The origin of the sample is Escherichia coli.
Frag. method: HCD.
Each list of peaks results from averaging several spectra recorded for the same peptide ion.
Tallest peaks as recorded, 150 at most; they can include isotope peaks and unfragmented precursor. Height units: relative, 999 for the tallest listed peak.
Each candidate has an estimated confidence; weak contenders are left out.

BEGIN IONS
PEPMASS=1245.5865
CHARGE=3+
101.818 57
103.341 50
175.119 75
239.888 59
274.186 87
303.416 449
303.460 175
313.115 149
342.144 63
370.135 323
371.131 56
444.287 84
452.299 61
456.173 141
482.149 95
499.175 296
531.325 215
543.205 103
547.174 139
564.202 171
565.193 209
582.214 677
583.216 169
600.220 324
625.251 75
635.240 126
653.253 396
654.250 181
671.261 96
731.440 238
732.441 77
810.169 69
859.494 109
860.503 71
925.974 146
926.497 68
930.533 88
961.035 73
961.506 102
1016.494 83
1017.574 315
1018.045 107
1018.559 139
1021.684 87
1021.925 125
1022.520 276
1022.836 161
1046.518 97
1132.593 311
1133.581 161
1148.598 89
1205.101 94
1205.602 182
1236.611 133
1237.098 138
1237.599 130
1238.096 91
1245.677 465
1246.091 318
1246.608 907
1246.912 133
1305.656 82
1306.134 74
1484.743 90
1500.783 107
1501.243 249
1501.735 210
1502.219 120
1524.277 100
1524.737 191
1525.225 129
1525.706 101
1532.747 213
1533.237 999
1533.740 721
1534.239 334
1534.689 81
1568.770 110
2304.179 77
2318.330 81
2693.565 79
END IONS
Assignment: QSNGETAPN(+0.98)DESIN(+0.98)N(+0.98)MLAKGTWQIDSAQSLSGLVR
Confidence: doubtful
Not ruled out: QSN(+0.98)GETAPNDESIN(+0.98)N(+0.98)MLAKGTWQIDSAQSLSGLVR (doubtful); QSN(+0.98)GETAPN(+0.98)DESINN(+0.98)MLAKGTWQIDSAQSLSGLVR (doubtful); QSN(+0.98)GETAPN(+0.98)DESIN(+0.98)NMLAKGTWQIDSAQSLSGLVR (doubtful)
Peak labels (first sequence): y1+ at 175.119, y2+ at 274.186, y4+ at 444.287, y5+ at 531.325, y7+ at 731.440, y8+ at 859.494, y9+ at 930.533, y10+ at 1017.574, y11+ at 1132.593, b3-NH3+ at 313.115, b4-NH3+ at 370.135, b5-NH3+ at 499.175, b6-NH3+ at 600.220, b7-NH3+ at 671.261, y7+ isotope at 732.441, y8+ isotope at 860.503, y11+ isotope at 1133.581